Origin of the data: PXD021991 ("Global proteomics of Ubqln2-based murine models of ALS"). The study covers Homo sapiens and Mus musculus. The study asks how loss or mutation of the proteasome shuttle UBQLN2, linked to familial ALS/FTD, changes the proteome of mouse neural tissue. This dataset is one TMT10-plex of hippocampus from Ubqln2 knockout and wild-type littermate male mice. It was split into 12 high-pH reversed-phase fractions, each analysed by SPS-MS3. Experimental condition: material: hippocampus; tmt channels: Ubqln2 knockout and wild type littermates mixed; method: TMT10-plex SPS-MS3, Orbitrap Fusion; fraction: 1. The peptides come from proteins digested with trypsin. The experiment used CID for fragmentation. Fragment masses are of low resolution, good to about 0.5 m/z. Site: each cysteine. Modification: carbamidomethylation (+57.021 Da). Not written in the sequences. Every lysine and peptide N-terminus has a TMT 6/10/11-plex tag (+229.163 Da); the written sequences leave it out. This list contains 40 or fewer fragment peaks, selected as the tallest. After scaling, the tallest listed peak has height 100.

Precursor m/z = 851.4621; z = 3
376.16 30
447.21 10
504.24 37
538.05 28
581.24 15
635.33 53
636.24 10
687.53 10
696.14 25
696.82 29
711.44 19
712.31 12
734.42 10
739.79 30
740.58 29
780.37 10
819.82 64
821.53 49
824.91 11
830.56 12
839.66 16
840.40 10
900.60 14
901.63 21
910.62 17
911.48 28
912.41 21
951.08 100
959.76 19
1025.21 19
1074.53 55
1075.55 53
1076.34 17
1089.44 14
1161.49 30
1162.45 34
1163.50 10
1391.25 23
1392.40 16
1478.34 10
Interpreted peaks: 376.16 (y(1) +K) | 504.24 (y(2) +Q) | 635.33 (y(3) +M) | 734.42 (y(4) +V) | 696.82 (y(10)(2+)) | 739.79 (y(11)(2+) +S) | 711.44 (b(5)) | 911.48 (b(7) +SL) | 1074.53 (b(8) +Y) | 1161.49 (b(9) +S) | 581.24 (b(9)(2+)) | 959.76 (b(16)(2+)) | 1025.21 (b(17)(2+) +M) | 1089.44 (b(18)(2+) +Q) | 780.37 (b(6)-H2O) | 821.53 (y(12)(2+) or y(5)) | 636.24 (y(3) 13C)
Shortlist:
- LPTAVSLYSPTDEQSVMQK (99%)
Modifications: only the fixed ones
Molecular formula: C107[13C]8H188N24[15N]2O36S
Mass error: +1.4 ppm
Matched intensity: 45%
Bond coverage: 8 of 18
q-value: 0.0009
Species: Mus musculus
Residues whose order the peaks leave open: L1-V5, S6-L7, P10-S15